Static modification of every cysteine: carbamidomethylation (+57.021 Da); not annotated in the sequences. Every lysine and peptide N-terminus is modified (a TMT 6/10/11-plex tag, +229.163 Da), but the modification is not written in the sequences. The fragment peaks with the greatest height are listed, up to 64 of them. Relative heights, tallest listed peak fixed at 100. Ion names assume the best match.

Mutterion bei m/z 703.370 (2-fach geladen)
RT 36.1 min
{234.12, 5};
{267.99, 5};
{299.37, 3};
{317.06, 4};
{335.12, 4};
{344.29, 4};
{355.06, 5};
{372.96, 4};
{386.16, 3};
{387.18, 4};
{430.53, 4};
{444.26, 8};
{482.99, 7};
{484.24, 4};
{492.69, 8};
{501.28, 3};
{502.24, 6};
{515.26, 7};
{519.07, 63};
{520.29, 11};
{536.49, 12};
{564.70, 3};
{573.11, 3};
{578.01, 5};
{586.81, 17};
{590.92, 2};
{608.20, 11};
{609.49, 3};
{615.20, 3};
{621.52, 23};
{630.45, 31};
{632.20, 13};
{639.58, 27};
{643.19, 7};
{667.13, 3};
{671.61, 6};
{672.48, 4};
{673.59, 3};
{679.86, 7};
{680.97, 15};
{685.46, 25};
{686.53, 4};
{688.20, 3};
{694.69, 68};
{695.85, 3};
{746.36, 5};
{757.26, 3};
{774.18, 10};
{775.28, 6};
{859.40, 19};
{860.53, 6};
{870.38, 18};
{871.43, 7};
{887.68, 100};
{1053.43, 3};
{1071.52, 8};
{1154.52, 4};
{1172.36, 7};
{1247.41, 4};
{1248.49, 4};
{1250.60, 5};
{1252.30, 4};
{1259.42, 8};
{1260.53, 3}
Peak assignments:
- y_2, 234.12
- y_3-H2O, 317.06
- y_3, 335.12
- b_1, 386.16
- b_5^2, 444.26
- b_6^2, 492.69
- b_2, 515.26
- y_5, 519.07
- b_7^2, 536.49
- b_8^2, 586.81
- b_9^2, 630.45
- y_6, 632.20
- b_3, 643.19
- precursor-H2O^2, 694.69
- b_4-NH3, 757.26
- b_4, 774.18
- b_4 13C, 775.28
- a_5, 859.40
- b_5-NH3, 870.38
- b_5-NH3 13C, 871.43
- b_5, 887.68
- b_7-H2O, 1053.43
- b_7, 1071.52
- b_8-H2O, 1154.52
- b_8, 1172.36
- b_9, 1259.42
- b_9 13C, 1260.53
Possible identities: {"REQMLPSTSQ": "firm, 99%"}
Monoisotopic mass: 1404.7234 Da | Intensity explained: 65% | Protein match: Acylglycerol kinase, mitochondrial (Agk, Q9ESW4) | Residues: 412-421 | Neutral mass: 1404.725 Da | Residues the ladder does not order: none

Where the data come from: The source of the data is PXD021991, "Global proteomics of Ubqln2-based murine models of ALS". Species in the dataset: Homo sapiens and Mus musculus. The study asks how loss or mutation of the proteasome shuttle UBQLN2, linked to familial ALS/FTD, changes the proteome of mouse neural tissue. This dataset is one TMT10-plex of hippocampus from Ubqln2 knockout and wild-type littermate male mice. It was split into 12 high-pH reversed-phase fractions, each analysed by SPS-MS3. Sample conditions: material: hippocampus; tmt channels: Ubqln2 knockout and wild type littermates mixed; method: TMT10-plex SPS-MS3, Orbitrap Fusion; fraction: 11. The digesting enzyme was trypsin. Fragmentation method: CID. Low-resolution MS/MS; allow 0.5 m/z on fragment masses.